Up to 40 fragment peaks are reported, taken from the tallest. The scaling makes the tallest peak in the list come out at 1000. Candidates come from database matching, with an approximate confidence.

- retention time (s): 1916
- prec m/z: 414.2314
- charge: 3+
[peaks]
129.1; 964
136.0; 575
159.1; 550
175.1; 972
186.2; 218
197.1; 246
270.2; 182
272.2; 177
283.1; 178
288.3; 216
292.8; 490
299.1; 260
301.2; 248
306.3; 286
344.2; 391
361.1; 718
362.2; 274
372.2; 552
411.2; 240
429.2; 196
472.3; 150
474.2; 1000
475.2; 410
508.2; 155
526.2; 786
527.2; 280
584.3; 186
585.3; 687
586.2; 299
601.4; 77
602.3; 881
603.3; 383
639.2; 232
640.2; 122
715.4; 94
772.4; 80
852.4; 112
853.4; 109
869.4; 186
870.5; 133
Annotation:
* 474.2 = y3
* 175.1 = y1
* 129.1 = b2 or b3++
* 602.3 = y4
* 526.2 = b6
* 361.1 = y2
* 585.3 = y10++
* 372.2 = b4
* 159.1 = immonium W
* 475.2 = y3 iso1
* 344.2 = y2-NH3 or a4
* 603.3 = y4 iso1
* 527.2 = b6 iso1
* 639.2 = b7
* 584.3 = y4-H2O
* 869.4 = y7
* 870.5 = y7 iso1
* 640.2 = b7 iso1
* 852.4 = y7-NH3 or a9
* 715.4 = y5
* 772.4 = y6
Proposed peptide: AGKDPGLQIWR, 99%
PTMs: none | Calculated mass: 1239.6724 Da | Share of listed intensity explained: 68% | Bonds covered: 8 of 10 | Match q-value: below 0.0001 | Order not shown by the fragments: G2-D4

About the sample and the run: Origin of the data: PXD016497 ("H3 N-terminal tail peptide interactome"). Material from Xenopus laevis was analysed. Proteins were digested with trypsin. Instrument used: Orbitrap Fusion. Fragmentation used: HCD. The fragment scans are low resolution (about ±0.5 m/z).